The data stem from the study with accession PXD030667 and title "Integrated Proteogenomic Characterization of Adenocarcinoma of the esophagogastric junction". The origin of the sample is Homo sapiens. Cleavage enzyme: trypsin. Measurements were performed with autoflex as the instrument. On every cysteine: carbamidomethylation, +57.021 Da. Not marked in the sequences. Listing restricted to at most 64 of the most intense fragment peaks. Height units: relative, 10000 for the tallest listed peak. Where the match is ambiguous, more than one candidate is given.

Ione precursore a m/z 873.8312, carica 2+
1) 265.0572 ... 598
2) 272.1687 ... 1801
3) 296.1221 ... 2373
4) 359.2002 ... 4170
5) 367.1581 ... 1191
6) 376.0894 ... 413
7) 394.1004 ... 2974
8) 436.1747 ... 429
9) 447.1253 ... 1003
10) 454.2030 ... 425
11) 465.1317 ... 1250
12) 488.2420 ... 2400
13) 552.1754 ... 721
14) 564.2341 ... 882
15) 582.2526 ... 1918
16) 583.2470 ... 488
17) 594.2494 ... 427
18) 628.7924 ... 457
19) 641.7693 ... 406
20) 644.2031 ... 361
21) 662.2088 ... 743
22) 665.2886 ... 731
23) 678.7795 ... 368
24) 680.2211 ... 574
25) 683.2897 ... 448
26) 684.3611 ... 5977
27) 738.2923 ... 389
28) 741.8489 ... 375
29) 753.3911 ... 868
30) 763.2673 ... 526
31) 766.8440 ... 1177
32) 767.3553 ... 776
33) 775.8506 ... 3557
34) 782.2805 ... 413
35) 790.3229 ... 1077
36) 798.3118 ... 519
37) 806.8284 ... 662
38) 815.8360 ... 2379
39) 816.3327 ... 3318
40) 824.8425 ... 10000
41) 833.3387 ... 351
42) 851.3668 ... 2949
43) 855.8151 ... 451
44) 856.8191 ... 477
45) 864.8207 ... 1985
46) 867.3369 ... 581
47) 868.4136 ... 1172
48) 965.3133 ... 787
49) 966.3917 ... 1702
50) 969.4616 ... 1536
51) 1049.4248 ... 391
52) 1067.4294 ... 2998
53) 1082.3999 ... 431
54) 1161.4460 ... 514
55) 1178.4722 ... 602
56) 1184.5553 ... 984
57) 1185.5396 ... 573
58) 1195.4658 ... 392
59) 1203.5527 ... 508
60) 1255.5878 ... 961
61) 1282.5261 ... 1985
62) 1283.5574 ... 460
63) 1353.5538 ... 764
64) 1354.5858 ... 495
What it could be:
1. S(+79.97)PEASQTDS(+79.97)PVESPR, probability 0.99
Molecular formula: C64H105N19O34P2
Calculated mass: 1745.6547 Da
Share of listed intensity explained: 74%
Backbone bonds with an ion: 12 of 14
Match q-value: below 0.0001
Source protein: Tight junction protein ZO-3 (TJP3, O95049)
Precursor neutral mass: 1745.648 Da
Residues the ladder does not order: P10-V11, P14-R15
Ion assignments:
265.0572 b2
272.1687 y2
296.1221 b3-H3PO4
359.2002 y3
367.1581 b4-H3PO4
376.0894 b3-H2O
394.1004 b3
447.1253 b4-H2O
465.1317 b4
488.2420 y4
552.1754 b5
582.2526 b6-H3PO4
641.7693 y11++
662.2088 b6-H2O
680.2211 b6
683.2897 b7-H3PO4
684.3611 y6
753.3911 y7-H3PO4
763.2673 b7-H2O
790.3229 y14++
798.3118 b8-H3PO4
824.8425 p-H3PO4++
833.3387 y7-H2O
851.3668 y7
864.8207 p-H2O++
868.4136 y8-H3PO4
965.3133 b9-H3PO4
966.3917 y8
969.4616 y9-H3PO4
1049.4248 y9-H2O
1067.4294 y9
1161.4460 b11-H3PO4
1178.4722 y10-NH3
1184.5553 y11-H3PO4
1195.4658 y10
1255.5878 y12-H3PO4
1282.5261 y11
1353.5538 y12